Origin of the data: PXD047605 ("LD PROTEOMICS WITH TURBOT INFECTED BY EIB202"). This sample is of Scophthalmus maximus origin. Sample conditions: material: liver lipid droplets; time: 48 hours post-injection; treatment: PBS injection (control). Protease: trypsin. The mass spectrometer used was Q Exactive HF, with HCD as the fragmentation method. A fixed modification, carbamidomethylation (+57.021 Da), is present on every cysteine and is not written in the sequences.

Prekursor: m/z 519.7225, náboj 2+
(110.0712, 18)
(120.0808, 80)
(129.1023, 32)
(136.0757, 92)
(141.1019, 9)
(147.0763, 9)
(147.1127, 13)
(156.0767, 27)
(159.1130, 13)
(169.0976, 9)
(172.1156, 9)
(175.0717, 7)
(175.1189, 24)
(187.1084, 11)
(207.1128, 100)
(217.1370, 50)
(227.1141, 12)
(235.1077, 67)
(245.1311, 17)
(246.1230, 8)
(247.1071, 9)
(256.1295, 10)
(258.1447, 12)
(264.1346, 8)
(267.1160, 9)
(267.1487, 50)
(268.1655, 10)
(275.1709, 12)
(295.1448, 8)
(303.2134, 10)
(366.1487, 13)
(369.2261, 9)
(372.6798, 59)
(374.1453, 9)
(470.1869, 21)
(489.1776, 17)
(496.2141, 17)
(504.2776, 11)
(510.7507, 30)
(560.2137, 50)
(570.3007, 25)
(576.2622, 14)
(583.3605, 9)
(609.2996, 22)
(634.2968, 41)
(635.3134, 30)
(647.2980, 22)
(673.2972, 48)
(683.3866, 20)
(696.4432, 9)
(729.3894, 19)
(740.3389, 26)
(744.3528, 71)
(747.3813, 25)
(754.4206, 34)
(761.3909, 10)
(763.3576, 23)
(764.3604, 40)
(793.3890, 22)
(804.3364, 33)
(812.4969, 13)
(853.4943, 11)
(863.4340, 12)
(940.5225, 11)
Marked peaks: y1 = 156.08, y2 = 227.11, y3 = 374.15, y4 = 489.18, y5 = 560.21, y6 = 673.30, y7 = 804.34, b2 = 235.11, b3 = 366.15, y5-CH4SO = 496.21, y6-CH4SO = 609.30, y7-CH4SO = 740.34, a2 = 207.11, Imm-H = 110.07, Imm-Y = 136.08
Assignment: AYMLADM(+15.99)AH
Certainty: confident
Molecular formula: C44H67N11O14S2 | Error: -0.6 ppm | Bonds covered: 7 of 8 | Peptide ends: one end was not made by the enzyme | Order not fixed by the main ion series: A1-Y2